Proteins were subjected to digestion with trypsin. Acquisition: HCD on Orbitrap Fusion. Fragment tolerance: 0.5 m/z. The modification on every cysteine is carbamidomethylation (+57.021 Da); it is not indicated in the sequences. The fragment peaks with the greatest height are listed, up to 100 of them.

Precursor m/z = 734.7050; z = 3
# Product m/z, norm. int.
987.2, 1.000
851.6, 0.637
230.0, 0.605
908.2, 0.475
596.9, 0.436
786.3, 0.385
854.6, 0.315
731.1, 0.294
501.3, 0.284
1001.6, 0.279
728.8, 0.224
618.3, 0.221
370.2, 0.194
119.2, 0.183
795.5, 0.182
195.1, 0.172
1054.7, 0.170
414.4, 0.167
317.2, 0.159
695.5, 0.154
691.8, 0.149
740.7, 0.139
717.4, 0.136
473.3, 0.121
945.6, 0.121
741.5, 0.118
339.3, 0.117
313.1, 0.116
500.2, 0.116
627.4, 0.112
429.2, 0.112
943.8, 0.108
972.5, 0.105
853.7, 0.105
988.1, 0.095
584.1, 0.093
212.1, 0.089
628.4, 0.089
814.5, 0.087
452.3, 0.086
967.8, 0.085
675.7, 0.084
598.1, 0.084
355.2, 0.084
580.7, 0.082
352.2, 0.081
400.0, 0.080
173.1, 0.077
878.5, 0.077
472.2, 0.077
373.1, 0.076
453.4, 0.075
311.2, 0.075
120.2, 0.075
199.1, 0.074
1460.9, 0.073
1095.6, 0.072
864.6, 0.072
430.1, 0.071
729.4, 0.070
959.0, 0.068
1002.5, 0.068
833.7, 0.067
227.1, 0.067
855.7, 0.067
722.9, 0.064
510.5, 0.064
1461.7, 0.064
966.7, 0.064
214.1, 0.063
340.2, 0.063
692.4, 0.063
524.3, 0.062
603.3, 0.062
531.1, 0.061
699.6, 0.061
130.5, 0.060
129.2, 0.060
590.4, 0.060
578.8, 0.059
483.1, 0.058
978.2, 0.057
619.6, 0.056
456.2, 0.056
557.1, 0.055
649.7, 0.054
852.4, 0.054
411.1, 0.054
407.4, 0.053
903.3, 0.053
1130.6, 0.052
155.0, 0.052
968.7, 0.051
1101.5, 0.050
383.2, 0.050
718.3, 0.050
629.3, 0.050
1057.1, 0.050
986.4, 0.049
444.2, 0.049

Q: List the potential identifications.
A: TQSALLQAMQEHFVSVAGER - 99%

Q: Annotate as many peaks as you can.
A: b2-H2O+ 212.1, b2+ 230.0, b3+ 317.2, b4-H2O+ 370.2, a5+ 473.3, b5+ 501.3, y6+ 618.3, y12++ 695.5, y7+ 717.4, y7+ isotope 718.3, prec-H2O+++ 728.8, y13++ 731.1, b8-H2O+ 795.5, y15++ 851.6, y16++ 908.2, y17++ 943.8, y18++ 987.2, y9+ 1001.6, y9+ isotope 1002.5, y10+ 1130.6, y13+ 1460.9, y13+ isotope 1461.7

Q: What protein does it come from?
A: MoxR family ATPase (KEC54_08470, A0AAX3WJH0), residues 138 to 157; it is shared, with other genes numbering 1.

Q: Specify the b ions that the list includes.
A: b2, b3 and b5.

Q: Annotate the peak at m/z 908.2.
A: m/z 908.2: y16++, the last 16 residues (LLQAMQEHFVSVAGER), charge 2+.

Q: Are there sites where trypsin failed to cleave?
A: No, none.